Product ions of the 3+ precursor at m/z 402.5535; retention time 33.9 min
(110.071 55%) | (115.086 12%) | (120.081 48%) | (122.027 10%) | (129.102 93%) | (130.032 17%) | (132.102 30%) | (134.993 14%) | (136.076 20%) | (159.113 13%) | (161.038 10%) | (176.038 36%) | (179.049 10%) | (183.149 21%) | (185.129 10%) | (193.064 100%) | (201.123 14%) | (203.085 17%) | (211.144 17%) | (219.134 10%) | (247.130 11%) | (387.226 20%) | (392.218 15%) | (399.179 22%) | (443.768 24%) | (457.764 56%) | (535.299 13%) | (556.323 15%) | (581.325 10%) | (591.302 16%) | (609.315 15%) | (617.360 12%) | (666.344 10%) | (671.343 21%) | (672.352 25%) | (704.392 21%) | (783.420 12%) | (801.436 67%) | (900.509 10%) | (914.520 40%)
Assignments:
y2 193.064
b7 801.436
b8(2+) 457.764
imm. H 110.071
b8 914.520
b5 591.302
b7-H2O(2+) 392.218
b7-H2O 783.420
Leading candidate: KHHSTPLIVCA
Estimated confidence: strong
Modifications: none
Monoisotopic mass: 1204.6387 Da
Mass error: +0.0 ppm
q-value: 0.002
From protein: Translation initiation factor eIF2B subunit beta (EIF2B2, P49770)
Position in protein: 259-269
Protein's organism: Homo sapiens
Measured neutral mass: 1204.639 Da
Stretches of unproven order: K1-T5, P6-L7, C10-A11

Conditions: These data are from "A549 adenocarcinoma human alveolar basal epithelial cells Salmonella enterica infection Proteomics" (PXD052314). Organisms in this study: Escherichia coli and Homo sapiens. Experimental condition: strain: A549; material: cells. Protease treatment was omitted before the peptides were measured. Fragmentation: HCD; instrument: Orbitrap Exploris 480.